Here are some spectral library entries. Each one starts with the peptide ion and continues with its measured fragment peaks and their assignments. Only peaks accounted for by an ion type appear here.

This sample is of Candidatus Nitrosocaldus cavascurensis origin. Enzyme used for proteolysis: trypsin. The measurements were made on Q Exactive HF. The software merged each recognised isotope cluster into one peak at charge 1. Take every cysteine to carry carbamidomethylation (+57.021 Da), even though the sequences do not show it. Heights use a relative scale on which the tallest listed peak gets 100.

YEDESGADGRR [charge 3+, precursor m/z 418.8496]
> 102.055 6 = Imm-E;
> 112.087 3 = Imm-R-NH3;
> 136.076 100 = Imm-Y;
> 175.119 8 = y1;
> 194.625 19 = y3++;
> 199.072 2 = int. ES-H2O;
> 217.082 6 = int. ES;
> 227.066 3 = int. ED-H2O;
> 245.077 8 = int. ED;
> 265.118 30 = a2;
> 293.113 7 = b2;
> 331.125 2 = int. SGAD;
> 350.678 1 = y7-H2O++;
> 371.215 2 = y3-NH3;
> 388.242 10 = y3;
> 408.141 1 = b3;
> 472.713 3 = y9-H2O++;
> 486.243 4 = y4-NH3;
> 557.280 2 = y5-NH3;
> 613.318 2 = y6-H2O;
> 614.301 6 = y6-NH3;
> 631.328 8 = y6;
> 700.349 2 = y7-H2O;
> 701.333 7 = y7-NH3;
> 718.359 25 = y7;
> 829.390 12 = y8-H2O;
> 847.402 43 = y8;
> 945.406 4 = y9-NH3;
> 962.429 79 = y9;
> 1073.461 26 = y10-H2O;
> 1091.472 53 = y10
Reliability: 0.99

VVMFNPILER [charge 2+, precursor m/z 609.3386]
> 86.097 48 = Imm-L/I;
> 87.056 4 = Imm-N;
> 104.053 16 = Imm-M;
> 120.081 11 = Imm-F;
> 171.149 72 = a2;
> 175.118 16 = y1;
> 199.144 63 = b2;
> 199.181 17 = int. IL-CO;
> 227.176 6 = int. IL;
> 231.116 4 = int. VM;
> 251.121 17 = int. MF-CO;
> 262.118 7 = int. FN;
> 279.116 9 = int. MF;
> 304.161 4 = y2;
> 330.184 9 = b3;
> 362.207 4 = y6-H2O++;
> 393.159 6 = int. MFN;
> 417.245 6 = y3;
> 627.382 63 = y5;
> 741.424 43 = y6;
> 888.493 53 = y7;
> 1019.532 100 = y8;
> 1118.606 4 = y9
Reliability: 0.99